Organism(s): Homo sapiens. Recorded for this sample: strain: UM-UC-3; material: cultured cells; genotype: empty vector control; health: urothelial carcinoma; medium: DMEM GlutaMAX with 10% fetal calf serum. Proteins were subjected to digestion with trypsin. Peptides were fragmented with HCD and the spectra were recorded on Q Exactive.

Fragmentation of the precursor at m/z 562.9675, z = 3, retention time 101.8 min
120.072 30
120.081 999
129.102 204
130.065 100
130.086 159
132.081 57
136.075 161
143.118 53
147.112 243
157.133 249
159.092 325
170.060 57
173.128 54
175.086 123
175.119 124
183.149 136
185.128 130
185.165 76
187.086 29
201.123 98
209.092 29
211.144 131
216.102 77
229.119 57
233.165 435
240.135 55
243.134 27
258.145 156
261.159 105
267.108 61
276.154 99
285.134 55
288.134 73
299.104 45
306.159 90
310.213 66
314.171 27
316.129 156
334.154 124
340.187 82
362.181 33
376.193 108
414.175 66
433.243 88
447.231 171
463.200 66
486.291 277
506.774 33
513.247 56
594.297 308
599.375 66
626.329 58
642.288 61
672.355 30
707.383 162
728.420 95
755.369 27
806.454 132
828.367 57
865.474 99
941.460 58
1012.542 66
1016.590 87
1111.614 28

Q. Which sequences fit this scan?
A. IFWEVFHELPLEK [99%]

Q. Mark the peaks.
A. {"F immonium": 120.081, "a2+": 233.165, "W immonium": 159.092, "y4+": 486.291, "y1+": 147.112, "y1-H2O+": 129.102, "y1-NH3+": 130.086, "y2-H2O+": 258.145, "WE internal": 316.129, "LP-CO internal": 183.149, "LP internal": 211.144, "FW internal": 334.154, "b2+": 261.159, "y2+": 276.154, "y7+": 865.474, "EV-CO internal": 201.123, "y6+": 728.420, "FW-CO internal": 306.159, "y7++": 433.243, "ELP internal": 340.187, "WE-CO internal": 288.134, "FHE internal": 414.175, "FWE internal": 463.200, "y8+": 1012.542, "y5+": 599.375, "HE internal": 267.108, "b7-H2O+": 941.460, "EV internal": 229.119, "EVFH internal": 513.247, "FH internal": 285.134, "y8++": 506.774, "y9+": 1111.614, "EL internal": 243.134}

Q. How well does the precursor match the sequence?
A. Theory gives m/z 562.9679; the error is then -0.6 ppm.